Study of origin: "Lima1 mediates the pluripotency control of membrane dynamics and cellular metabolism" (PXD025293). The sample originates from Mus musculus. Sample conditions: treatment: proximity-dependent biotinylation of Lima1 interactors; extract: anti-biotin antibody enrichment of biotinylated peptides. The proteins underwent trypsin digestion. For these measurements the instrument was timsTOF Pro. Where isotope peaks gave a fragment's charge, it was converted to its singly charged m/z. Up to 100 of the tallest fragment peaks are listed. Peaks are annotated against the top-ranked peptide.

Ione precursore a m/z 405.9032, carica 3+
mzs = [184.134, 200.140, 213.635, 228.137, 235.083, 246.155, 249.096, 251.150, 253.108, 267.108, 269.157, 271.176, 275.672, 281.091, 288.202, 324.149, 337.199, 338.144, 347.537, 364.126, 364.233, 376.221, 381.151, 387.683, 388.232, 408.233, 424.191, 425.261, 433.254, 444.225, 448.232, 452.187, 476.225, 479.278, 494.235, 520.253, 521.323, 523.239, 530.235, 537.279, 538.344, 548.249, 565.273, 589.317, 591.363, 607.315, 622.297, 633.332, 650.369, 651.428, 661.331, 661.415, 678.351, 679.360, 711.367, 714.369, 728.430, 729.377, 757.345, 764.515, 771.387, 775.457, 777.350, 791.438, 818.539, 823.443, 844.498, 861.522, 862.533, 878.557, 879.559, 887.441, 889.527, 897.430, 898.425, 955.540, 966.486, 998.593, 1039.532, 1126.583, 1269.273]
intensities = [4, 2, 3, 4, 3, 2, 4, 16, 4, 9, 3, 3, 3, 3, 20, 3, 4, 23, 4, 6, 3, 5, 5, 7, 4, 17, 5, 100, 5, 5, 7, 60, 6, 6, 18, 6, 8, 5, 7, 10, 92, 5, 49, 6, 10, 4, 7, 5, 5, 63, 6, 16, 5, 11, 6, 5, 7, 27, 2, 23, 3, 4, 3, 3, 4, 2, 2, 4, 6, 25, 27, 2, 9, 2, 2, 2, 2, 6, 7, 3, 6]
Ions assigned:
| m/z | ion |
|---|---|
| 288.202 | y2 +LR |
| 425.261 | y3 +H |
| 538.344 | y4 +L |
| 651.428 | y5 +L |
| 764.515 | y6 +L |
| 878.557 | y7 +N |
| 338.144 | b3 +AEH |
| 452.187 | b4 +N |
| 565.273 | b5 +L |
| 678.351 | b6 +L |
| 791.438 | b7 +L |
| 271.176 | y2-17 |
| 408.233 | y3-17 |
| 521.323 | y4-17 |
| 861.522 | y7-17 |
| 998.593 | y8-17 |
| 548.249 | b5-17 |
| 661.331 | b6-17 |
| 424.191 | a4 |
| 537.279 | a5 |
| 249.096 | internal EH-18 |
| 251.150 | internal LH |
| 267.108 | internal EH |
| 364.233 | internal LLH |
| 381.151 | internal EHN |
| 494.235 | internal EHNL |
| 879.559 | y7 isotope |
Candidate: AEHNLLLHLR - very strong, 99%
Molecular formula: C54H90N18O14
Calculated mass: 1214.6884 Da
Precursor mass error: -0.5 ppm
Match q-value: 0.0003
Taxon: Mus musculus
Residues whose order the peaks leave open: A1-H3, L9-R10